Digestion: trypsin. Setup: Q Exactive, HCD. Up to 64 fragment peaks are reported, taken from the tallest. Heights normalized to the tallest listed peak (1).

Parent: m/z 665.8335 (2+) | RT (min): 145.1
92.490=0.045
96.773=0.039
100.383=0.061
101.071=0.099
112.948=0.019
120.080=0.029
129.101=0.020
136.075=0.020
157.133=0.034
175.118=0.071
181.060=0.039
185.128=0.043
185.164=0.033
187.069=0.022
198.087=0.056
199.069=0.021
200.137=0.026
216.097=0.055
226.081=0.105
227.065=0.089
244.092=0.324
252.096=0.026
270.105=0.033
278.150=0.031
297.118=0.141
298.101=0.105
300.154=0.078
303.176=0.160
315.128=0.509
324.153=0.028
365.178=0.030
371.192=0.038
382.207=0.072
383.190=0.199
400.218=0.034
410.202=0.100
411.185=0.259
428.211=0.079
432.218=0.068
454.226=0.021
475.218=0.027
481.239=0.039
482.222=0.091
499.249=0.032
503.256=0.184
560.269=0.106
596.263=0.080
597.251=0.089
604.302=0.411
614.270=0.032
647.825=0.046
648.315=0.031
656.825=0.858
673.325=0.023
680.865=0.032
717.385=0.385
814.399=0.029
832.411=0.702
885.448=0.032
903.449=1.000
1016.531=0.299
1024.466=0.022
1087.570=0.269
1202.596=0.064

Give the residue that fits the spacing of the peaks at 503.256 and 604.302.
The spacing of 101.046 matches threonine (T), whose residue mass is 101.048.

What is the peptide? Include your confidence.
QDALADLTAEGAR
Chance of being right: 0.99
Could also be: nothing close

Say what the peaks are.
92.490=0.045 ?
96.773=0.039 ?
100.383=0.061 ?
101.071=0.099 a1
112.948=0.019 ?
120.080=0.029 ?
129.101=0.020 ?
136.075=0.020 ?
157.133=0.034 int. AL-CO
175.118=0.071 y1
181.060=0.039 ?
185.128=0.043 int. AL
185.164=0.033 ?
187.069=0.022 int. DA
198.087=0.056 ?
199.069=0.021 ?
200.137=0.026 ?
216.097=0.055 a2
226.081=0.105 b2-H2O
227.065=0.089 b2-NH3
244.092=0.324 b2
252.096=0.026 ?
270.105=0.033 ?
278.150=0.031 ?
297.118=0.141 b3-H2O
298.101=0.105 b3-NH3
300.154=0.078 int. DAL
303.176=0.160 y3
315.128=0.509 b3
324.153=0.028 ?
365.178=0.030 ?
371.192=0.038 int. DALA
382.207=0.072 ?
383.190=0.199 ?
400.218=0.034 a4
410.202=0.100 b4-H2O
411.185=0.259 b4-NH3
428.211=0.079 b4
432.218=0.068 y4
454.226=0.021 ?
475.218=0.027 ?
481.239=0.039 b5-H2O
482.222=0.091 b5-NH3
499.249=0.032 b5
503.256=0.184 y5
560.269=0.106 ?
596.263=0.080 b6-H2O
597.251=0.089 b6-NH3
604.302=0.411 y6
614.270=0.032 b6
647.825=0.046 ?
648.315=0.031 ?
656.825=0.858 parent-H2O++
673.325=0.023 ?
680.865=0.032 ?
717.385=0.385 y7
814.399=0.029 y8-H2O
832.411=0.702 y8
885.448=0.032 ?
903.449=1.000 y9
1016.531=0.299 y10
1024.466=0.022 ?
1087.570=0.269 y11
1202.596=0.064 y12

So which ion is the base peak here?
The identity of the m/z 903.449 peak is y9: the last 9 residues (ADLTAEGAR), charge 1+.

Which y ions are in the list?
y1, y3, y4, y5, y6, y7, y8, y9, y10, y11 and y12.

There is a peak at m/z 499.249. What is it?
That peak, m/z 499.249, is b5: the first 5 residues (QDALA), charge 1+.

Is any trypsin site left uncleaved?
Zero.